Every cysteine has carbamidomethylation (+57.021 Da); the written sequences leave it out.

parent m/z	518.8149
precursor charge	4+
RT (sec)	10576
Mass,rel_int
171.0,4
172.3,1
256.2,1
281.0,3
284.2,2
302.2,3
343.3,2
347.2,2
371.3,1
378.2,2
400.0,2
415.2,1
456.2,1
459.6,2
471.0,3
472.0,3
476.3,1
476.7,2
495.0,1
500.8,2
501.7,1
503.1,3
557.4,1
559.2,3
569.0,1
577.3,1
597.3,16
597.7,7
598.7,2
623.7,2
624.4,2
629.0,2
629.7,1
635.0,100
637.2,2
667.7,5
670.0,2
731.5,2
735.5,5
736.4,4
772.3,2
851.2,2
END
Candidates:
1) KDVIFSLEVIENLIKAIK - very likely
Chemical formula: C97H166N22O27
Calculated mass: 2071.2293 Da
Explained intensity: 53%
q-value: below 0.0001
Protein: Uncharacterized protein (Z0340, A0A9Q7EFC0)
Protein positions: 283-300
Observed mass: 2071.230 Da
Peak labels: y11++ 635.0, y13++ 735.5, b5++ 302.2

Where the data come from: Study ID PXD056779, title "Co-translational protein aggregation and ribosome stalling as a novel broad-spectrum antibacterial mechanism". The sample is from Escherichia coli. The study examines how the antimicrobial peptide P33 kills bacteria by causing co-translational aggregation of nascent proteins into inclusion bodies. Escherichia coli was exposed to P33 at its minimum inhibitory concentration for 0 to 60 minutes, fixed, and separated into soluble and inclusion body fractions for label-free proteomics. Sample conditions: material: cells. Proteins were cut into peptides with trypsin. MS instrument: LTQ Orbitrap Elite. Low-resolution MS/MS; allow 0.5 m/z on fragment masses.